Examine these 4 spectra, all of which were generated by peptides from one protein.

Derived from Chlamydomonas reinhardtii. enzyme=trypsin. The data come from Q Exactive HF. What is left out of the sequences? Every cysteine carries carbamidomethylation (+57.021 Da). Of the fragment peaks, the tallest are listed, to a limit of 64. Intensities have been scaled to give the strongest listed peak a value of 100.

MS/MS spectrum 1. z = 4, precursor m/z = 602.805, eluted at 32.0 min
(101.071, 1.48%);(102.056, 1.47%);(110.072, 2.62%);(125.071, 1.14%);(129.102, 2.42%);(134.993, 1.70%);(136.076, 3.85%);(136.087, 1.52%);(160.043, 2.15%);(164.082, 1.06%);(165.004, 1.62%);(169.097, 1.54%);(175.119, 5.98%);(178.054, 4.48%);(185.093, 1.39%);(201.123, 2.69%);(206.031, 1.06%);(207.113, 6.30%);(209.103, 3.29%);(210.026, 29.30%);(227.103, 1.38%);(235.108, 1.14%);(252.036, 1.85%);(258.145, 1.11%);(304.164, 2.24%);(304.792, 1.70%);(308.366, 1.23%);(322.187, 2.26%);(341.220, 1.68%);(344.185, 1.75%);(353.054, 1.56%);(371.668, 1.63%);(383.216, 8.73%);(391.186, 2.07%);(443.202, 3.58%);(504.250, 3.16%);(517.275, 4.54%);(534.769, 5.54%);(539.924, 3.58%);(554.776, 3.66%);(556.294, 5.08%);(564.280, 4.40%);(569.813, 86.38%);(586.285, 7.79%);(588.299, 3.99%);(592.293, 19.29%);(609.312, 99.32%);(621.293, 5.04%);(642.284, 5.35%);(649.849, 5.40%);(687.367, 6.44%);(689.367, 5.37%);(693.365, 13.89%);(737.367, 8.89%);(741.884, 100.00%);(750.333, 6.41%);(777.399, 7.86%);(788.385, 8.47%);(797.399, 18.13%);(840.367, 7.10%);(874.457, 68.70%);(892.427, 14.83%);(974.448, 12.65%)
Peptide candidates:
1. AYAHLNQQPSLHRPADPEHAR (99%)
Peaks accounted for: 175.119 is y(1) | 383.216 is y(3) | 609.312 is y(5) | 892.427 is y(8) | 649.849 is y(11)^2 | 693.365 is y(12)^2 | 741.884 is y(13)^2 | 235.108 is b(2) | 443.202 is b(4) | 556.294 is b(5) | 592.293 is y(5)-NH3 | 797.399 is y(14)-NH3^2 | 391.186 is b(7)-NH3^2 | 207.113 is a(2) | 169.097 is int(PA) | 185.093 is int(PS) | 201.123 is int(SL) | 209.103 is int(AH) | 227.103 is int(PE) | 322.187 is int(AHL) | 101.071 is imm Q | 102.056 is imm E | 110.072 is imm H | 136.076 is imm Y

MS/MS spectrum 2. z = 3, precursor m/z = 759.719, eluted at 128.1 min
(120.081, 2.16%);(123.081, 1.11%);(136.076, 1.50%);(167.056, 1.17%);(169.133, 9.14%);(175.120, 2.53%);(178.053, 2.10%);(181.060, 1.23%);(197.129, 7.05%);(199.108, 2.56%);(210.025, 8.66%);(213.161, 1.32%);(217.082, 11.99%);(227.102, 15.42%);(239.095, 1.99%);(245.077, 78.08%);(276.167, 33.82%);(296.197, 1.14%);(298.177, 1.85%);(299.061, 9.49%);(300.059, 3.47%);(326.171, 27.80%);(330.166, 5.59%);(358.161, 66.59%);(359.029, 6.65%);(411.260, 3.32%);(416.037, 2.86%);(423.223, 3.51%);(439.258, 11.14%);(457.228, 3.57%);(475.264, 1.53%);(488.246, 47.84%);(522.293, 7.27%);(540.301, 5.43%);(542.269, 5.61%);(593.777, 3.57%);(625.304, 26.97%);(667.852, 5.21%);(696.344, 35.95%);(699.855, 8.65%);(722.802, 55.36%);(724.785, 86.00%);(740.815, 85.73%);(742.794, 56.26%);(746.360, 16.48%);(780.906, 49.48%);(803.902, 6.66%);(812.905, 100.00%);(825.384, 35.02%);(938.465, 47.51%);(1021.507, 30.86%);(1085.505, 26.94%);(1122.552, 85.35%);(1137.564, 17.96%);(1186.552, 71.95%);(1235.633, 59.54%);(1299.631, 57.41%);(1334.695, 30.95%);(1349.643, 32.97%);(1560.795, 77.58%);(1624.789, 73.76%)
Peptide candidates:
1. DELVPVPEVLTM[Oxidation]LEAHPDTR (99%)
Peaks accounted for: 175.120 is y(1) | 276.167 is y(2) | 488.246 is y(4) | 625.304 is y(5) | 696.344 is y(6) | 825.384 is y(7) | 938.465 is y(8) | 1085.505 is y(9) | 1186.552 is y(10) | 593.777 is y(10)^2 | 1299.631 is y(11) | 699.855 is y(12)^2 | 1624.789 is y(14) | 812.905 is y(14)^2 | 245.077 is b(2) | 358.161 is b(3) | 457.228 is b(4) | 1021.507 is y(9)-CH4SO | 1122.552 is y(10)-CH4SO | 1235.633 is y(11)-CH4SO | 667.852 is y(12)-CH4SO^2 | 1560.795 is y(14)-CH4SO | 780.906 is y(14)-CH4SO^2 | 803.902 is y(14)-H2O^2 | 217.082 is a(2) | 330.166 is a(3) | 169.133 is int(VP-CO) | 197.129 is int(VP) | 199.108 is int(PE-CO) | 213.161 is int(LV) | 227.102 is int(PE) | 296.197 is int(VPV) | 326.171 is int(VPE) | 423.223 is int(PVPE) | 439.258 is int(ELVP) | 522.293 is int(PVPEV) | 540.301 is int(PEVLT)

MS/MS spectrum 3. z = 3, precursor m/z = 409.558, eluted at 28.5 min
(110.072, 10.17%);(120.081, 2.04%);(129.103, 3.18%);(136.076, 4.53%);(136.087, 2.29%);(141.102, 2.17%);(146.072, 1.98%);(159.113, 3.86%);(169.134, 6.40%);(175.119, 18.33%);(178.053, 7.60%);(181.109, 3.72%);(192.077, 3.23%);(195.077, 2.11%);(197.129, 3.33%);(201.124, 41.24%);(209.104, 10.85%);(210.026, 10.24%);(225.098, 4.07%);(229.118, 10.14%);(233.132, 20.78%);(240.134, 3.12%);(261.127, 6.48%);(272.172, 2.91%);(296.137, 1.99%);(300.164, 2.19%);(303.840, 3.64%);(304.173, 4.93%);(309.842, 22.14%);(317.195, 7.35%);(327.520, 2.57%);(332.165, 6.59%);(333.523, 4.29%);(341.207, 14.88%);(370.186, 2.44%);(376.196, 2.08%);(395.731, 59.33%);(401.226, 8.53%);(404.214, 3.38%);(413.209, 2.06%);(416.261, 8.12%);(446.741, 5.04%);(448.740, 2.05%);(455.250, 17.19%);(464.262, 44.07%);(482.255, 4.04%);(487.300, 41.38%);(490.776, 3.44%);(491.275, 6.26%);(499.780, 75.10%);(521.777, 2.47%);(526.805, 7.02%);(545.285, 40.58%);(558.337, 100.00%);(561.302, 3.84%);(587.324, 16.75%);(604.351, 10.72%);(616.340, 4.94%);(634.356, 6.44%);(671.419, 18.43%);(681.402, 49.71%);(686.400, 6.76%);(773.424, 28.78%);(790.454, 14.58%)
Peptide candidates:
1. DLAHSVSVSRR (99%)
Peaks accounted for: 175.119 is y(1) | 604.351 is y(5) | 790.454 is y(7) | 395.731 is y(7)^2 | 464.262 is y(8)^2 | 309.842 is y(8)^3 | 499.780 is y(9)^2 | 333.523 is y(9)^3 | 229.118 is b(2) | 401.226 is y(3)-NH3 | 587.324 is y(5)-NH3 | 686.400 is y(6)-NH3 | 773.424 is y(7)-NH3 | 455.250 is y(8)-H2O^2 | 490.776 is y(9)-H2O^2 | 201.124 is a(2) | 181.109 is int(AH-CO) | 209.104 is int(AH) | 225.098 is int(HS) | 296.137 is int(AHS) | 110.072 is imm H

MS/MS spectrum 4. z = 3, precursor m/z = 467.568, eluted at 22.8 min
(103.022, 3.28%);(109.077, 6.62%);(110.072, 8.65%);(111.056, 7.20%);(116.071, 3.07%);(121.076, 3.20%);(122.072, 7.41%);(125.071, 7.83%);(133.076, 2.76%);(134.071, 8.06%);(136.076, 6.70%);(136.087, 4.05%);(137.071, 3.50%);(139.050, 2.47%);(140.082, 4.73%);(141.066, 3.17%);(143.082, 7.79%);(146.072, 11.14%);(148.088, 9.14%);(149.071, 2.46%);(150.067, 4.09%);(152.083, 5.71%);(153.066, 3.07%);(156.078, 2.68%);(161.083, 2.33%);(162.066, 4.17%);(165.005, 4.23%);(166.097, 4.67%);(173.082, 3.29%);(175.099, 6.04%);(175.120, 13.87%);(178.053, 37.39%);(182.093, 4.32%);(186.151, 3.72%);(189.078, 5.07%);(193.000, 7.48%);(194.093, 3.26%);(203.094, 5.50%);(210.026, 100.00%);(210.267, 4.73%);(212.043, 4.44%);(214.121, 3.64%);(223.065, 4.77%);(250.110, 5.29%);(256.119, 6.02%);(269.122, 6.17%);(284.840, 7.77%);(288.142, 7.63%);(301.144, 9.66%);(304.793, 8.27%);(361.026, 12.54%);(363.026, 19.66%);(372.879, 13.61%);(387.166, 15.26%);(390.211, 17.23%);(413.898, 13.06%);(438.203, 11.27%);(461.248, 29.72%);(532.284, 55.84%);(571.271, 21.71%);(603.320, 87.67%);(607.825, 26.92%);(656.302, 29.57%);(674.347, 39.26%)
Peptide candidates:
1. QEQQAAAAAAASQR (99%)
Peaks accounted for: 175.120 is y(1) | 390.211 is y(3) | 461.248 is y(4) | 532.284 is y(5) | 603.320 is y(6) | 656.302 is b(6) | 214.121 is int(AAA)

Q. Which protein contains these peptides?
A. AB hydrolase-1 domain-containing protein (CHLRE_06g278119v5, A0A2K3DNW7).

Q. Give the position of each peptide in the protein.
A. AYAHLNQQPSLHRPADPEHAR (27-47), QEQQAAAAAAASQR (221-234), DLAHSVSVSRR (381-391), DELVPVPEVLTMLEAHPDTR (416-435).

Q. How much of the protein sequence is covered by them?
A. 66 of 504 residues (13%).